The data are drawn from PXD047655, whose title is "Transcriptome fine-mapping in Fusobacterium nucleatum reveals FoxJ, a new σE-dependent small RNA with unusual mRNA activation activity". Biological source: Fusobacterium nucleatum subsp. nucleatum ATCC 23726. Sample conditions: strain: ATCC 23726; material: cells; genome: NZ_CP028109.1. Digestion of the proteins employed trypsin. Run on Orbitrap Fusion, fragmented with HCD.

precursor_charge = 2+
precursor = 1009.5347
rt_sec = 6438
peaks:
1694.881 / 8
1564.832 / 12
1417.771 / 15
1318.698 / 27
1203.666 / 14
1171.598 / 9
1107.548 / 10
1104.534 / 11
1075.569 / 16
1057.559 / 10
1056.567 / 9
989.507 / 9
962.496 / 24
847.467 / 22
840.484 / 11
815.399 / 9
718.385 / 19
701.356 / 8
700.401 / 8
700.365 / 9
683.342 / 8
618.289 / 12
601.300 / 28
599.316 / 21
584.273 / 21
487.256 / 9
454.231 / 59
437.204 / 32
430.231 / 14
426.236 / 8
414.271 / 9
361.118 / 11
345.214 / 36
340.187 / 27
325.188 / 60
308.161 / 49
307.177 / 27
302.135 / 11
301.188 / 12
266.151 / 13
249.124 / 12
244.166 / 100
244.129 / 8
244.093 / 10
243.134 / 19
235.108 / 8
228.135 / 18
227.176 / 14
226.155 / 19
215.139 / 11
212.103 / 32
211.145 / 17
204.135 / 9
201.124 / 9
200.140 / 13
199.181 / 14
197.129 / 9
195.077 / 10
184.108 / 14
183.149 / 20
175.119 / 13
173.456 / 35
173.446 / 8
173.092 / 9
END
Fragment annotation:
- 244.166: y_2
- 345.214: y_3
- 700.401: y_7
- 847.467: y_8
- 962.496: y_9
- 1075.569: y_10
- 1203.666: y_11
- 1318.698: y_12
- 1417.771: y_13
- 1564.832: y_14
- 212.103: b_2
- 325.188: b_3
- 454.231: b_4
- 601.300: b_5
- 700.365: b_6
- 815.399: b_7
- 1056.567: b_9
- 1171.598: b_10
- 226.155: y_2-H2O
- 1057.559: y_10-H2O
- 195.077: b_2-NH3
- 307.177: b_3-H2O
- 308.161: b_3-NH3
- 437.204: b_4-NH3
- 584.273: b_5-NH3
- 683.342: b_6-NH3
- 184.108: a_2
- 426.236: a_4
- 183.149: internal PL-CO
- 197.129: internal IT-H2O
- 200.140: internal NI-CO
- 211.145: internal PL
- 215.139: internal IT
- 228.135: internal NI
- 243.134: internal LE
- 244.129: internal DK
- 340.187: internal PLE
- 487.256: internal PLEF
- 701.356: internal PLEFVD
Match: NPLEFVDKIDFGANITPK
Reliability: 0.99
Modified residues: none | Calculated mass: 2017.0520 Da | Mass error: +1.4 ppm | Measured neutral mass: 2017.055 Da | Order not shown by the fragments: N1-P2, G12-I15, P17-K18